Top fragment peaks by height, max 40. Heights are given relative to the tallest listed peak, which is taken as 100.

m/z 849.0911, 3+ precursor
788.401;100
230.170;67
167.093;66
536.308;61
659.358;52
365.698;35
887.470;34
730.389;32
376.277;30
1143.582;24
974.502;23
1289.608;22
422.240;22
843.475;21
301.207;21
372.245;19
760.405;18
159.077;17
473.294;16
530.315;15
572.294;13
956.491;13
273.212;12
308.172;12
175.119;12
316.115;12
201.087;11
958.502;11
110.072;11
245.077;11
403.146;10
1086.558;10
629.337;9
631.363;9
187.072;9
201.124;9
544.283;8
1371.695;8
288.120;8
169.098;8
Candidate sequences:
- (+229.16)-AATGEEVSAEDLGGADLH(+57.02)C(+57.02)K(+229.16) [90%]
PTMs: a TMT 6/10/11-plex tag on the N-terminus, carbamidomethylation on H18, carbamidomethylation on C19 and a TMT 6/10/11-plex tag on K20; Molecular formula: C100[13C]8H175N27[15N]2O39S; Mass error: -0.7 ppm; Share of listed intensity explained: 88%; Cleavages seen: 17 of 19; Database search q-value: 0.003; Taxon: Drosophila melanogaster
Matched peaks: 110.072 (imm H), 159.077 (internal-TG), 187.072 (internal-GE), 201.087 (internal-AE), 230.170 (intact tag), 245.077 (internal-ED), 273.212 (a1), 288.120 (internal-TGE), 301.207 (b1), 308.172 (internal-LH(+57.02)), 316.115 (internal-GEE), 365.698 (y3(2+)), 372.245 (b2), 376.277 (y1), 403.146 (internal-SAED), 422.240 (y4(2+)), 473.294 (b3), 530.315 (b4), 536.308 (y2), 572.294 (y8(2+)), 631.363 (a5), 659.358 (b5), 730.389 (y3), 760.405 (a6), 788.401 (b6), 843.475 (y4), 887.470 (b7), 956.491 (b8-H2O), 958.502 (y5), 974.502 (b8), 1086.558 (y7), 1143.582 (y8), 1289.608 (b11), 1371.695 (y10)

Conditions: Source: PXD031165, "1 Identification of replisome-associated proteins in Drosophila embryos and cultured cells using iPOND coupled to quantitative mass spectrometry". The sample originates from Drosophila melanogaster. Digestion was done with trypsin. Fragmentation was carried out by HCD.